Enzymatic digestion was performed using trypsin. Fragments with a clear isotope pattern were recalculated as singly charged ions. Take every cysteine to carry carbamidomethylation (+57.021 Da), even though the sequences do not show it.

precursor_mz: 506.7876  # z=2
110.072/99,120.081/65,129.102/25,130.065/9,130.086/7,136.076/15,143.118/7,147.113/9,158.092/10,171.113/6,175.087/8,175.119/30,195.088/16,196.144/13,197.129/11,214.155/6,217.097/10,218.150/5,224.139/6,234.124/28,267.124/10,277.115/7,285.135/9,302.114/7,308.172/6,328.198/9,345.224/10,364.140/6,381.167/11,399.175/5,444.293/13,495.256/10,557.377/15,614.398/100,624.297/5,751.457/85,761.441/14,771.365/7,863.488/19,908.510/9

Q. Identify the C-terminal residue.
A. It is arginine (R).

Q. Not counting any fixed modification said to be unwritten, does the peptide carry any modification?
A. No, none to report.

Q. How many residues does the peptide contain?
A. Peptide length = 9 residues.

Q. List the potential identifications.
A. NFHGLVGIR
Est. probability: 99%

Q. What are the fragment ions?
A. 175.12 [y1+] | 345.22 [y3+] | 444.29 [y4+] | 557.38 [y5+] | 614.40 [y6+] | 751.46 [y7+] | 399.18 [b3+] | 158.09 [y1-NH3+] | 328.20 [y3-NH3+] | 381.17 [b3-H2O+] | 234.12 [a2+] | 143.12 [internal-GL-CO] | 171.11 [internal-GL] | 195.09 [internal-HG] | 285.14 [internal-FH] | 308.17 [internal-HGL] | 110.07 [H immonium] | 120.08 [F immonium]

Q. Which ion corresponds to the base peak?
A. The peak at m/z 614.398 belongs to y6+, i.e. the last 6 residues (GLVGIR), charge 1+.

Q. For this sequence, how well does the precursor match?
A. Error -0.7 ppm vs. calculated m/z 506.7880.

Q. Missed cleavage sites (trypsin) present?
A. None were missed.

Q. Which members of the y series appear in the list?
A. y1, y3, y4, y5, y6 and y7.